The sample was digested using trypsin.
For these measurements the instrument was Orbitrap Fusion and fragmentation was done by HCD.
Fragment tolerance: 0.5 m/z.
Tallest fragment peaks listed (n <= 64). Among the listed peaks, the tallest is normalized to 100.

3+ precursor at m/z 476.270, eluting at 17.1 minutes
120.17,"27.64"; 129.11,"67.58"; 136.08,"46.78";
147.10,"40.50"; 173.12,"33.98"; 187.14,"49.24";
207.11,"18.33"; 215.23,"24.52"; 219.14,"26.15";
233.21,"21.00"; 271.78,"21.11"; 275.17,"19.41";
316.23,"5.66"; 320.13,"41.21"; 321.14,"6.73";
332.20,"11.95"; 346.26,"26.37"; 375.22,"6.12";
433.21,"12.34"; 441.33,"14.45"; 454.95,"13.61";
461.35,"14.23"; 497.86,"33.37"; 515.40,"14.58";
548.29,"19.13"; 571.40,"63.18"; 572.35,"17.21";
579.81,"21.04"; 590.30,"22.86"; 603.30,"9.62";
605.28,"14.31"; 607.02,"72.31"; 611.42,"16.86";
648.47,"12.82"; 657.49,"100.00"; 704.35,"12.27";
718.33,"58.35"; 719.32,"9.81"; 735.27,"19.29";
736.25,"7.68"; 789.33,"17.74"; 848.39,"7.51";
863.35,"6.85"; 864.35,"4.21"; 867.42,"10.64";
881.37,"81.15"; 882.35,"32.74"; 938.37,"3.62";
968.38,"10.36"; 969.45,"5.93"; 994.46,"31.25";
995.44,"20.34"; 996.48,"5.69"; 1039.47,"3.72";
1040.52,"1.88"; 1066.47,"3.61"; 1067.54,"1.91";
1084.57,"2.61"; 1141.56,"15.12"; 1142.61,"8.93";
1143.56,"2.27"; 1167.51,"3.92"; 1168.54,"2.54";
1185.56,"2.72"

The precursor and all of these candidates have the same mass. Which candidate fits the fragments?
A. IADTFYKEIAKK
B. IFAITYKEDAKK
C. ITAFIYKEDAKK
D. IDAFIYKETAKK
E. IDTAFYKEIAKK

C. Ion types: b and y; matched: 6 for A, 11 for B, 16 for C, 6 for D and 6 for E.

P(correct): 99%
Fragment matches: 657.49: y11^2; 881.37: y7; 607.02: y10^2; 129.11: y1-H2O; 571.40: y9^2; 718.33: y6; 187.14: a2; 136.08: immonium Y; 147.10: y1; 497.86: y8^2; 882.35: y7+i; 994.46: y8; 120.17: immonium F; 346.26: y3; 215.23: b2; 590.30: y5; 995.44: y8+i; 275.17: y2; 1141.56: y9; 441.33: y7^2; 461.35: y4; 648.47: y11-H2O^2; 433.21: b4; 332.20: y8^3; 719.32: y6+i; 1142.61: y9+i; 863.35: y7-H2O; 864.35: y7-H2O+i